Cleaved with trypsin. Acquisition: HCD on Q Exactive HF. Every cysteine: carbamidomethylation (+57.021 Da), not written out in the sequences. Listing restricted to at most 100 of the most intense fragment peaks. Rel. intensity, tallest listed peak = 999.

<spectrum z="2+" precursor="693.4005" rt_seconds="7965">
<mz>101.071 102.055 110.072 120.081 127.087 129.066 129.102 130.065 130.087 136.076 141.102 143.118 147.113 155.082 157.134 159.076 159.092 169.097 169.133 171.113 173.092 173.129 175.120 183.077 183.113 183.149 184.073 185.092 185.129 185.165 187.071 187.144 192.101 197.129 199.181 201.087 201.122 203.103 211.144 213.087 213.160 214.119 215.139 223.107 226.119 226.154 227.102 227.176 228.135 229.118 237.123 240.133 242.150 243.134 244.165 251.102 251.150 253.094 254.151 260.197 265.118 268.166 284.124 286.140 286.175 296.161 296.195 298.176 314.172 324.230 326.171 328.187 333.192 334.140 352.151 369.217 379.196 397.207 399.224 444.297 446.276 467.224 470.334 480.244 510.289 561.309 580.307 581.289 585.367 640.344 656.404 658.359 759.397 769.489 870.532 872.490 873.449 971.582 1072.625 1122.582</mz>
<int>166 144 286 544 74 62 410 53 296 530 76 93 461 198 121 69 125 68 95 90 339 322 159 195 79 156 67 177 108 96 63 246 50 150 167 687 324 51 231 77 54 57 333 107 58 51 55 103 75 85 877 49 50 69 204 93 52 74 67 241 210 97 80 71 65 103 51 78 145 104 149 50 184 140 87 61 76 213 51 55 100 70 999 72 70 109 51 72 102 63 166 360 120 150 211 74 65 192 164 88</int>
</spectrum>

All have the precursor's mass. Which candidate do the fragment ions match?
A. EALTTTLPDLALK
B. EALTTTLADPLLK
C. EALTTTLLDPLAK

Best fit: B
In terms of matched b and y ions, the counts are 9 for A, 11 for B and 8 for C.

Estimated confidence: firm
Marked peaks: 102.055 a1; 129.102 y1-H2O; 130.087 y1-NH3; 147.113 y1; 173.092 a2; 183.077 b2-H2O; 201.087 b2; 260.197 y2; 284.124 ADP internal; 286.175 a3; 296.161 b3-H2O; 314.172 b3; 324.230 PLL internal; 326.171 DPL internal; 397.207 b4-H2O; 470.334 y4; 585.367 y5; 656.404 y6; 769.489 y7; 870.532 y8; 971.582 y9; 1072.625 y10